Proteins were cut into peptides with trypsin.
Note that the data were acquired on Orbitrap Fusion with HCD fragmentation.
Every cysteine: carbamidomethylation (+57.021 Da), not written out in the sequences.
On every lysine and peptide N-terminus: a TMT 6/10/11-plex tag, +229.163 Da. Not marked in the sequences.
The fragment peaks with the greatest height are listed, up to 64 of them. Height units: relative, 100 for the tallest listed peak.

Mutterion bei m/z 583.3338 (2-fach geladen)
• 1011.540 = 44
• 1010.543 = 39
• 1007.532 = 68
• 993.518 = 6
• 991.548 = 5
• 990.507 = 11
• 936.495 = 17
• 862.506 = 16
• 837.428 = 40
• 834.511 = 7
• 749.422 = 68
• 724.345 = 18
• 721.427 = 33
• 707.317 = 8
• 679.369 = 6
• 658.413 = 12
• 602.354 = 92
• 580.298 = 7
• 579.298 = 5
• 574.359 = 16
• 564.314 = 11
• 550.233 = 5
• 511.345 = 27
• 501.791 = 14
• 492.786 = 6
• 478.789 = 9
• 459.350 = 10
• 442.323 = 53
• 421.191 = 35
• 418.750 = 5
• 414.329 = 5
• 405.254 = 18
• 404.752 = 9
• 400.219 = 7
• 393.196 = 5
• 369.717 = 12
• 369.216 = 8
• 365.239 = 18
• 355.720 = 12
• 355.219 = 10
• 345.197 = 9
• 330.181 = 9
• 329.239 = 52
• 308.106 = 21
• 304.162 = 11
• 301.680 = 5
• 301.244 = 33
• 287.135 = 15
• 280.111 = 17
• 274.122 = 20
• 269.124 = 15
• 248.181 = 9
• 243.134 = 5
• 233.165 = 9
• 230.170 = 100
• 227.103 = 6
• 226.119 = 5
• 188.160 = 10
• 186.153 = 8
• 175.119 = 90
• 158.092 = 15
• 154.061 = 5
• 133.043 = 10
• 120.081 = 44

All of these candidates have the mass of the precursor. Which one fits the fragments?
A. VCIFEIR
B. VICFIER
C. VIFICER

B fits best. Matched b and y ion counts: 7 for A, 11 for B and 8 for C.

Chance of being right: 0.99
Ion assignments: [(230.170, "tag ion"), (602.354, "b3"), (175.119, "y1"), (749.422, "b4"), (442.323, "b2"), (329.239, "b1"), (120.081, "F immonium"), (837.428, "y6"), (421.191, "ICF internal"), (301.244, "a1"), (721.427, "a4"), (308.106, "CF internal"), (274.122, "IC internal"), (724.345, "y5"), (280.111, "CF-CO internal"), (862.506, "b5"), (574.359, "a3"), (287.135, "y2-NH3"), (158.092, "y1-NH3"), (564.314, "y4"), (304.162, "y2"), (133.043, "C(cam) immonium"), (707.317, "y5-NH3"), (400.219, "y3-NH3"), (834.511, "a5"), (243.134, "IE internal"), (991.548, "b6"), (414.329, "a2"), (550.233, "CFIE internal")]